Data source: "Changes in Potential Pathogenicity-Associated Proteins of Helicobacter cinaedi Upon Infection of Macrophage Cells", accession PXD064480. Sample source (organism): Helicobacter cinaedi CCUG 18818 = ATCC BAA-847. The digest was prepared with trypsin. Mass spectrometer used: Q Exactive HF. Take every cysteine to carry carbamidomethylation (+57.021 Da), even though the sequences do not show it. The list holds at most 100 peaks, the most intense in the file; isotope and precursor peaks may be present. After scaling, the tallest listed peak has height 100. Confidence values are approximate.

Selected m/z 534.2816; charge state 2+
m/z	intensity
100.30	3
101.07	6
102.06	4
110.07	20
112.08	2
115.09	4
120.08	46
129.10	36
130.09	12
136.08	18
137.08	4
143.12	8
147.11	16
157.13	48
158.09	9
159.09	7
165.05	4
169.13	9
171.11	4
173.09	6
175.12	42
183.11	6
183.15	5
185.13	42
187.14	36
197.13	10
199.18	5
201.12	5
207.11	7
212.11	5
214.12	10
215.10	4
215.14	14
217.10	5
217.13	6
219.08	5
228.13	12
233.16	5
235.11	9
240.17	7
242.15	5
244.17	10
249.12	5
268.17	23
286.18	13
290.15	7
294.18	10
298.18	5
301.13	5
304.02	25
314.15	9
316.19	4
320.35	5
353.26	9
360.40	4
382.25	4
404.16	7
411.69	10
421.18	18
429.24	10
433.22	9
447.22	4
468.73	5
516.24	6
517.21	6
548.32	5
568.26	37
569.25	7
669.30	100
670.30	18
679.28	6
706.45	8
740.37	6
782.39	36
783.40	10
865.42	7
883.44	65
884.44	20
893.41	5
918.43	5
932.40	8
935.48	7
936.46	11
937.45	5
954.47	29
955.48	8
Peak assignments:
* 175.12 = y1 +R
* 290.15 = y2 +D
* 421.18 = y3 +M
* 568.26 = y4 +F
* 669.30 = y5 +T
* 782.39 = y6 +L
* 883.44 = y7 +T
* 954.47 = y8 +A
* 185.13 = b2 +LA
* 286.18 = b3 +T
* 158.09 = y1-NH3
* 404.16 = y3-NH3
* 865.42 = y7-H2O
* 433.22 = y7-H2O++
* 936.46 = y8-H2O
* 937.45 = y8-NH3
* 468.73 = y8-H2O++
* 268.17 = b3-H2O
* 157.13 = a2
* 173.09 = int. AT
* 187.14 = int. TL-CO
* 197.13 = int. TL-H2O
* 215.14 = int. TL
* 249.12 = int. TF
* 298.18 = int. TLT-H2O
* 316.19 = int. TLT
* 120.08 = immonium F
* 670.30 = y5 M+1
* 884.44 = y7 M+1
* 955.48 = y8 M+1
Candidates, best first:
1. LATLTFMDR (secure, 99%)
Mods: none; Precursor mass error: +0.5 ppm; Bond coverage: 8 of 8; Neutral mass: 1066.549 Da